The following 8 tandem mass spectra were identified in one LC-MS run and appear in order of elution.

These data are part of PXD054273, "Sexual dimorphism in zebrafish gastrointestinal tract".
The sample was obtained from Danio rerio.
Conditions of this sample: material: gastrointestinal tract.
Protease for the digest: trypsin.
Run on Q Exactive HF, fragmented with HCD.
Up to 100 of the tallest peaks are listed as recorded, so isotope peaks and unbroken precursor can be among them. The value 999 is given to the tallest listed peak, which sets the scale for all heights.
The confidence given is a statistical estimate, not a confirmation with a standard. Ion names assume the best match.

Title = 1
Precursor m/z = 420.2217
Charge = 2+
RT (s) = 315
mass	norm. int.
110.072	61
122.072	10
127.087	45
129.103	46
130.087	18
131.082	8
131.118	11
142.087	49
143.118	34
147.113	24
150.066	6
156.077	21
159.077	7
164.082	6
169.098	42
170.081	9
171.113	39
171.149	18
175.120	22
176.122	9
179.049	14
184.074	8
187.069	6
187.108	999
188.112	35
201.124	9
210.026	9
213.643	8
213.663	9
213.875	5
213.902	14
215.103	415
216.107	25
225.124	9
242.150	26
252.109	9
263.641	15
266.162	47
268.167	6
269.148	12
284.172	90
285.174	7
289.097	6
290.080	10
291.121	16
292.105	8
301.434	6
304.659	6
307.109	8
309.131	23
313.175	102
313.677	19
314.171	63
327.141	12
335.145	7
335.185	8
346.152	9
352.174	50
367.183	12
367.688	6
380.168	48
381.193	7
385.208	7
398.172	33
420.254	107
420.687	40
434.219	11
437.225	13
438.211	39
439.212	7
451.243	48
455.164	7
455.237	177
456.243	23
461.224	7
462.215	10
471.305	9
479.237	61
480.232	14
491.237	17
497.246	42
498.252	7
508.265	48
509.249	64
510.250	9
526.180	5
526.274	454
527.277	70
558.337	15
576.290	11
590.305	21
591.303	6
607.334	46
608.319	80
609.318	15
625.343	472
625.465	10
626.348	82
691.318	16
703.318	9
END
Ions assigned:
  147.113 y1 +K
  284.172 y2 +H
  455.237 y4 +GN
  526.274 y5 +A
  263.641 y5++
  625.343 y6 +V
  313.175 y6++
  215.103 b2 +DV
  314.171 b3 +V
  385.208 b4 +A
  129.103 y1-H2O
  130.087 y1-NH3
  266.162 y2-H2O
  381.193 y3-NH3
  437.225 y4-H2O
  438.211 y4-NH3
  509.249 y5-NH3
  608.319 y6-NH3
  304.659 y6-NH3++
  187.108 a2
  143.118 internal VA-CO
  171.113 internal VA
  252.109 internal NH
  309.131 internal GNH
  380.168 internal AGNH
  110.072 imm(H)
  188.112 a2 isotope
  216.107 b2 isotope
  285.174 y2 isotope
  313.677 y6++ isotope
  439.212 y4-NH3 isotope
  456.243 y4 isotope
  510.250 y5-NH3 isotope
  527.277 y5 isotope
  609.318 y6-NH3 isotope
  626.348 y6 isotope
Suggested sequence: DVVAGNHK
Assignment confidence: secure, 99%
Formula: C35H58N12O12 | Mass error: -1.0 ppm | Cleavages seen: 5 of 7

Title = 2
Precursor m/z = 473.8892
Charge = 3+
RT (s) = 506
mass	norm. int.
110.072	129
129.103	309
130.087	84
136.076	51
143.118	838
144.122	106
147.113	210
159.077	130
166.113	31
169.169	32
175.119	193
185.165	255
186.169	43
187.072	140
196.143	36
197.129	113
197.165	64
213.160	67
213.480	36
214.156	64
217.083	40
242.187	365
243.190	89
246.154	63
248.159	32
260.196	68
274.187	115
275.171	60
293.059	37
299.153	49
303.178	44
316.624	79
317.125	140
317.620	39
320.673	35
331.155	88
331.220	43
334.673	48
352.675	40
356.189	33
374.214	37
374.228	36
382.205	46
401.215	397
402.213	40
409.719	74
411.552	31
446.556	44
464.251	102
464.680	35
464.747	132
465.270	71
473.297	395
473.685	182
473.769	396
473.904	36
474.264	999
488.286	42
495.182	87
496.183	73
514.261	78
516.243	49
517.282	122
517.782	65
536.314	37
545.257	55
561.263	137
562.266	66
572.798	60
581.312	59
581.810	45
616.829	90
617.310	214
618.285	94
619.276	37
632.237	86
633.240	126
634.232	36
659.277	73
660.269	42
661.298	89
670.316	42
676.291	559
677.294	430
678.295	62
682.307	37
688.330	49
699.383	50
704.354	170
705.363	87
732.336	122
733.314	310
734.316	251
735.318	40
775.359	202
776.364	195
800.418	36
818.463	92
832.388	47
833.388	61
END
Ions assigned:
  175.119 y1 +R
  401.215 y3 +PE
  516.243 y4 +D
  688.330 y6 +AT
  514.261 b4
  661.298 b5 +M(+15.99)
  331.155 b5++
  732.336 b6 +A
  670.316 y6-H2O
Suggested sequence: IRDEM(+15.99)AATDPER
Assignment confidence: probable, 90%
Formula: C56H94N18O23S | Mass error: -0.2 ppm | Cleavages seen: 6 of 11

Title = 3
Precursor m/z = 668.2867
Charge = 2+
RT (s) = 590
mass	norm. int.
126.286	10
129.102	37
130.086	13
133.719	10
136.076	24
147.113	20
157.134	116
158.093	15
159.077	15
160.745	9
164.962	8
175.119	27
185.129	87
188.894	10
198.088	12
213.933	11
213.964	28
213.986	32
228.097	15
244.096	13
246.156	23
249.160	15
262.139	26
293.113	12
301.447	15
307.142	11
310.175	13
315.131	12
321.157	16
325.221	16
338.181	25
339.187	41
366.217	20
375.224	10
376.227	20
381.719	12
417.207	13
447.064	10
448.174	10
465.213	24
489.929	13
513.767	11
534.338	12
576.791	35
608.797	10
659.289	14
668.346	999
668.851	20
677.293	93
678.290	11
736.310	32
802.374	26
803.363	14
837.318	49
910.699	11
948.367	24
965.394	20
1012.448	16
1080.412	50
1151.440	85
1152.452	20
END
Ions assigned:
  147.113 y1 +K
  307.142 y2 +C(+57.02)
  465.213 y4 +SA
  677.293 y6 +PD
  837.318 y7 +C(+57.02)
  965.394 y8 +Q
  1080.412 y9 +D
  1151.440 y10 +A
  185.129 b2 +AI
  659.289 b6
  129.102 y1-H2O
  130.086 y1-NH3
  948.367 y8-NH3
  157.134 a2
  159.077 internal SA
  315.131 internal ADQ
  678.290 y6 isotope
  1152.452 y10 isotope
Suggested sequence: AIADQC(+57.02)PDSAC(+57.02)K
Assignment confidence: secure, 99%
Formula: C52H86N16O21S2 | Mass error: -0.5 ppm | Cleavages seen: 8 of 11

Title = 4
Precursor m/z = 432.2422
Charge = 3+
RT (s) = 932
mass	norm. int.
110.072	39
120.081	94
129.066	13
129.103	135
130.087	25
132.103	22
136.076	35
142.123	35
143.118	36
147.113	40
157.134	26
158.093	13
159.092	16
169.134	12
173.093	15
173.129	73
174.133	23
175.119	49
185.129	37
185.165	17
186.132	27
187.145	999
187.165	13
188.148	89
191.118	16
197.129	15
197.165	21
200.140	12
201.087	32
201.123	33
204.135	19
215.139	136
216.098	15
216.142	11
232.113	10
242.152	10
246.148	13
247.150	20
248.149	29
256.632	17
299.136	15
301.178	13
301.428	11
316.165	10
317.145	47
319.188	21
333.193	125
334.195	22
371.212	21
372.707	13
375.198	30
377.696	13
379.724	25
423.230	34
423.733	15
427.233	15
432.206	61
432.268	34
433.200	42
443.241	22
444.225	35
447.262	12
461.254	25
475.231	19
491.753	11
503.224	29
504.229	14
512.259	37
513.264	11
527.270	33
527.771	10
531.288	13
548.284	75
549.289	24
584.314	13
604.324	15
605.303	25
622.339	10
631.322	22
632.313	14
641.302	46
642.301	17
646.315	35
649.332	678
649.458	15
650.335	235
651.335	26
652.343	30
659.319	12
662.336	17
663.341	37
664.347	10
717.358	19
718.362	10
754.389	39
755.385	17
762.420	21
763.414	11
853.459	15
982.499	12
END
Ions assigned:
  175.119 y1 +R
  375.198 y3 +AE
  512.259 y4 +H
  256.632 y4++
  641.302 y5 +E
  754.389 y6 +L
  377.696 y6++
  853.459 y7 +V
  427.233 y7++
  982.499 y8 +E
  491.753 y8++
  527.270 y9++ +A
  158.093 y1-NH3
  110.072 imm(H)
  513.264 y4 isotope
  527.771 y9++ isotope
  642.301 y5 isotope
Suggested sequence: KIAEVLEHAER
Assignment confidence: probable, 90%
Formula: C56H95N17O18 | Mass error: +0.5 ppm | Cleavages seen: 8 of 10
Apparently also in the isolation window: TITSQWK [z=2] - y1 147.113, b2 215.139, y2 333.193, y3 461.254, y4 548.284, y5 649.332, b6 717.358, y6 762.420

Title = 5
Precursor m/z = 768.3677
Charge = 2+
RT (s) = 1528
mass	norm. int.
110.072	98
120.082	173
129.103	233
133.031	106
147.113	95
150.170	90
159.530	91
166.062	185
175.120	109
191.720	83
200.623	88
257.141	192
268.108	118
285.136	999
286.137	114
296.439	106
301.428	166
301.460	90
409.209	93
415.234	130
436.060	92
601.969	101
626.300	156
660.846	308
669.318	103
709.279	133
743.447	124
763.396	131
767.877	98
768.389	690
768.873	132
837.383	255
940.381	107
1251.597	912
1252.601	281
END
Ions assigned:
  147.113 y1 +K
  415.234 y4 +PGN
  763.396 y7 +GYK
  1251.597 y11
  626.300 y11++
  285.136 b2 +FH
  129.103 y1-H2O
  257.141 a2
  709.279 internal PEFDGY
  110.072 imm(H)
  120.082 imm(F)
  286.137 b2 isotope
  1252.601 y11 isotope
Suggested sequence: FHPEFDGYKPGNK
Assignment confidence: probable, 90%
Formula: C72H98N18O20 | Mass error: +0.2 ppm | Cleavages seen: 4 of 12

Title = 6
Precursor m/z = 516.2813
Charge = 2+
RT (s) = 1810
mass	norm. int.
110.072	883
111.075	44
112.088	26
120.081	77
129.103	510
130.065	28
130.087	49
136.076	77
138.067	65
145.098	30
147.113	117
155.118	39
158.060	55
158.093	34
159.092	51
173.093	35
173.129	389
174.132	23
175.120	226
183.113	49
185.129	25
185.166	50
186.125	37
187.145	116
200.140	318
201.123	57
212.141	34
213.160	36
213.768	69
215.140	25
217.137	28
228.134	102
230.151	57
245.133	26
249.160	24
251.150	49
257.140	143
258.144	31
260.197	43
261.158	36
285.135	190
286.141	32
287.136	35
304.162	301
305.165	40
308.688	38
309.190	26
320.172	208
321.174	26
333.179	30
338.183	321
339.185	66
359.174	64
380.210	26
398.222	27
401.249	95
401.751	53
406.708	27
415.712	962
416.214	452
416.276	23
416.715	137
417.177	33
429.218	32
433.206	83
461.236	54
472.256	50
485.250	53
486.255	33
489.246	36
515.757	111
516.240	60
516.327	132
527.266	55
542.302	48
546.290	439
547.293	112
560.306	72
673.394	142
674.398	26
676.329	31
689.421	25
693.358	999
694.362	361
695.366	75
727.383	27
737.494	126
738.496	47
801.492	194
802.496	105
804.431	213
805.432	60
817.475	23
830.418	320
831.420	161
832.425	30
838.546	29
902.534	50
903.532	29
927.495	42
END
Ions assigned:
  147.113 y1 +K
  333.179 y3 +AD
  461.236 y4 +Q
  560.306 y5 +V
  673.394 y6 +L
  804.431 y7 +M
  228.134 b2 +NL
  359.174 b3 +M
  472.256 b4 +L
  129.103 y1-H2O
  130.087 y1-NH3
  542.302 y5-H2O
  200.140 a2
  674.398 y6 isotope
  805.432 y7 isotope
Suggested sequence: NLMLVQADK
Assignment confidence: probable, 90%
Formula: C44H78N12O14S | Mass error: -0.1 ppm | Cleavages seen: 6 of 8
Apparently also in the isolation window: SLHFLEER [z=2] - y1 175.120, b2 201.123, y2 304.162, b3 338.183, y3 433.206, b4 485.250, y4 546.290, y5 693.358, b6 727.383, y6 830.418

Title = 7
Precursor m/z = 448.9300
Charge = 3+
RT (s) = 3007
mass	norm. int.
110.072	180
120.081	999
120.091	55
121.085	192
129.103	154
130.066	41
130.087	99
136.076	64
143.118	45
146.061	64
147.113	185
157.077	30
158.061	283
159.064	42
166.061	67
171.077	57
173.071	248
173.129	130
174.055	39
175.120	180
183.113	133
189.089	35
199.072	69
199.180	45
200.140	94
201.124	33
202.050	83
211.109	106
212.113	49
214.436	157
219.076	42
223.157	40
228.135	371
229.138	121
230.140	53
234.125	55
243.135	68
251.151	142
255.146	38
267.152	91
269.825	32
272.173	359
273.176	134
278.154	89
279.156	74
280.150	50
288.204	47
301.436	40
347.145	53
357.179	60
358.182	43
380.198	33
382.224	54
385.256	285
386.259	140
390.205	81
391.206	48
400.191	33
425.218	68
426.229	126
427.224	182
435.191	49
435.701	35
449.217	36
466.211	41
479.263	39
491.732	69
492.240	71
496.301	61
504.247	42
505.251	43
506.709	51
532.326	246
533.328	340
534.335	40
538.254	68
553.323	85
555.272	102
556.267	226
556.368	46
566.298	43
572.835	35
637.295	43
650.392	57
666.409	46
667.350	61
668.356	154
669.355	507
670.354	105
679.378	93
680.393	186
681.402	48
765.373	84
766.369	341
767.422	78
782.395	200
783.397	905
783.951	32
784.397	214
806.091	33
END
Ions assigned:
  175.120 y1 +R
  288.204 y2 +I
  553.323 y4 +QH
  666.409 y5 +L
  572.835 y9++
  382.224 y9+++
  201.124 b2 +SI
  566.298 b5 +HDL
  679.378 b6 +L
  183.113 b2-H2O
  173.129 a2
  110.072 imm(H)
Suggested sequence: SIHDLLLQHIR
Assignment confidence: probable, 90%
Formula: C60H101N19O16 | Mass error: +0.6 ppm | Cleavages seen: 6 of 10

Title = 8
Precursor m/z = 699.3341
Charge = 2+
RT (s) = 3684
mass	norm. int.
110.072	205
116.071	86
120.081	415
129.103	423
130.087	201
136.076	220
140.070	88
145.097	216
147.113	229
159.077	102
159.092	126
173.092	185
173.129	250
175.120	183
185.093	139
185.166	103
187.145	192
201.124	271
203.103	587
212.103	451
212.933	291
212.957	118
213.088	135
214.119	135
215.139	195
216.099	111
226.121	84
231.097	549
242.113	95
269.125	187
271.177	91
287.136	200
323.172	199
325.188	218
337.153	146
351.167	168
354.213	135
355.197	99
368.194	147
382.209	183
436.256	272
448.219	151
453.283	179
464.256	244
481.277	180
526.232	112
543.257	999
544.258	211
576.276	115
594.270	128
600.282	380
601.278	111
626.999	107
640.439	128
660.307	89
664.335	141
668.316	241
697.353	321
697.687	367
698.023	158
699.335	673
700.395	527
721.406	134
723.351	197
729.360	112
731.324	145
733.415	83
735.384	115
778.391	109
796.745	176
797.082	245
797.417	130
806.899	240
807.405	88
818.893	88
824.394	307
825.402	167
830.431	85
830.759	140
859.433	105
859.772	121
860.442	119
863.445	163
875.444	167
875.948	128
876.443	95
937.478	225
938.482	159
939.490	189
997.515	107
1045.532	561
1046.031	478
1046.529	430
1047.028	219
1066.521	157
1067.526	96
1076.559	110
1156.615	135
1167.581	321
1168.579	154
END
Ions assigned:
  147.113 y1 +K
  448.219 y3 +WD
  576.276 y4 +Q
  723.351 y5 +F
  824.394 y6 +T
  937.478 y7 +L
  1066.521 y8 +E
  1167.581 y9 +T
  231.097 b2 +TE
  129.103 y1-H2O
  130.087 y1-NH3
  213.088 b2-H2O
  203.103 a2
  699.335 precursor++
  120.081 imm(F)
  159.092 imm(W)
  825.402 y6 isotope
  938.482 y7 isotope
  939.490 y7 2nd isotope
  1067.526 y8 isotope
  1168.579 y9 isotope
Suggested sequence: TETELTFQWDK
Assignment confidence: secure, 99%
Formula: C63H92N14O22 | Mass error: +1.8 ppm | Cleavages seen: 8 of 10